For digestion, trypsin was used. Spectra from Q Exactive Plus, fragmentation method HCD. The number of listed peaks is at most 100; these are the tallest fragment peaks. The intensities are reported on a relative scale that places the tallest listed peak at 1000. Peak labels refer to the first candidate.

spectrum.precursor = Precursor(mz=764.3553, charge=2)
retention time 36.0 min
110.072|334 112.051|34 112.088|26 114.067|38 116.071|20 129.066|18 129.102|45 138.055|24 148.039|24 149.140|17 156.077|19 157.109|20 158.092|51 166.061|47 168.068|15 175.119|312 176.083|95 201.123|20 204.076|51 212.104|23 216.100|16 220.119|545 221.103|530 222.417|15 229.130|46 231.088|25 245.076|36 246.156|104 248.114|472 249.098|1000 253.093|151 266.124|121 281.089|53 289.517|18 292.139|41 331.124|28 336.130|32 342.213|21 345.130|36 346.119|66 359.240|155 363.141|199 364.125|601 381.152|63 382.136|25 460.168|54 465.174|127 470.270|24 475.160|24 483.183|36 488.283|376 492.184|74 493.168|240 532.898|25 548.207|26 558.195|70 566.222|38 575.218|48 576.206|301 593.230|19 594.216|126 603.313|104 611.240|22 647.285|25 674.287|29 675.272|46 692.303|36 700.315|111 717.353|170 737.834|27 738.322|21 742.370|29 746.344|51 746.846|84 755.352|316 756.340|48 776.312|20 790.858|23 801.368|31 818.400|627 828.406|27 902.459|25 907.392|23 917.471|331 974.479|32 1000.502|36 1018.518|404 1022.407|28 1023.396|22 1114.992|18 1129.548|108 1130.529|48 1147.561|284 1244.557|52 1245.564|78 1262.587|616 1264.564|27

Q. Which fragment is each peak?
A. y_1 +R (175.12) | y_2 +A (246.16) | y_3 +I (359.24) | y_4 +E (488.28) | y_5 +D (603.31) | y_6 +N (717.35) | y_7 +T (818.40) | y_8 +V (917.47) | y_9 +T (1018.52) | y_10 +E (1147.56) | y_11 +D (1262.59) | b_2 +QH (266.12) | b_3 +D (381.15) | b_5 +ET (611.24) | y_1-H2O (157.11) | y_1-NH3 (158.09) | y_2-NH3 (229.13) | y_3-NH3 (342.21) | y_4-H2O (470.27) | y_7-NH3 (801.37) | y_9-H2O (1000.50) | y_10-H2O (1129.55) | y_10-NH3 (1130.53) | y_11-NH3 (1245.56) | b_2-H2O (248.11) | b_2-NH3 (249.10) | b_3-H2O (363.14) | b_3-NH3 (364.13) | b_4-H2O (492.18) | b_4-NH3 (493.17) | b_5-H2O (593.23) | b_5-NH3 (594.22) | b_6-H2O (692.30) | b_8-H2O (907.39) | b_9-NH3 (1023.40) | precursor-H2O^2 (755.35) | internal TV (201.12) | internal TN (216.10) | internal DE (245.08) | internal HD (253.09) | internal TND (331.12) | internal HDE (382.14) | internal TNDE (460.17) | internal HDET (483.18) | Imm-H (110.07) | Imm-R-NH3 (112.09)

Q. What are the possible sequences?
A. QHDETVTNDEIAR - 0.99

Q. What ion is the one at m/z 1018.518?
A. The peak at m/z 1018.518 is y_9: the last 9 residues (TVTNDEIAR), charge 1+.

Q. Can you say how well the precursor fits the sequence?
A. theoretical_mz=764.3553; error=0.0 ppm.